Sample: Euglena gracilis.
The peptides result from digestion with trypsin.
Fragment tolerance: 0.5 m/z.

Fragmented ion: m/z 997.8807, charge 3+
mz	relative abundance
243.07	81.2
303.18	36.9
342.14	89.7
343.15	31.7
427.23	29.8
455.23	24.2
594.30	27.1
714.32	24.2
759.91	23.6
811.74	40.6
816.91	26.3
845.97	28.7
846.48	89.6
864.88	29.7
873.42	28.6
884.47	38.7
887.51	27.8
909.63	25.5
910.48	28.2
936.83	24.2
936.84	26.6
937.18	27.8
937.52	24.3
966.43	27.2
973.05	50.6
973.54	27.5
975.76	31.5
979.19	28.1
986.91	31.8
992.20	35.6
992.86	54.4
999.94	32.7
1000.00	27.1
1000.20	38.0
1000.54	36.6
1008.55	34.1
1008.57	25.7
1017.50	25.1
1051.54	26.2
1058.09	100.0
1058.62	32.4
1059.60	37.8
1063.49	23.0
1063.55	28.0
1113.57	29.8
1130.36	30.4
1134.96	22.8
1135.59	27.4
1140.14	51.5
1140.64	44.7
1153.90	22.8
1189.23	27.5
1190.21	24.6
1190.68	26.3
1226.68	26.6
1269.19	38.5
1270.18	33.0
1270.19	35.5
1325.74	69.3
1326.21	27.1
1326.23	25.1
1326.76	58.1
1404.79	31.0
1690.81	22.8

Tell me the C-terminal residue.
R, that is, arginine.

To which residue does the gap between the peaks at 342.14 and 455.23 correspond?
Peak-to-peak difference 113.09; matches leucine or isoleucine (L/I), residue mass 113.08.

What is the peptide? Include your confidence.
GQGVIC(+57.02)VYVAIGQKASSVSQIVTTLEKR
Reliability: secure

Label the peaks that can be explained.
303.18 → y2 +KR
846.48 → y7
759.91 → y14²⁺
973.05 → y18²⁺
1008.55 → y19²⁺ +A
1058.09 → y20²⁺ +V
1140.14 → y21²⁺ +Y
1189.23 → y22²⁺ +V
1269.19 → y23²⁺ +C(+57.02)
1325.74 → y24²⁺ +I
884.47 → y24³⁺
979.19 → y27³⁺ +QGV
243.07 → b3 +GQG
342.14 → b4 +V
455.23 → b5 +I
714.32 → b7 +C(+57.02)V
816.91 → b16²⁺
909.63 → b18²⁺ +SV
1017.50 → b20²⁺ +SQ
427.23 → a5
1000.00 → y19-NH3²⁺ or y19-H2O²⁺
992.20 → parent-H2O³⁺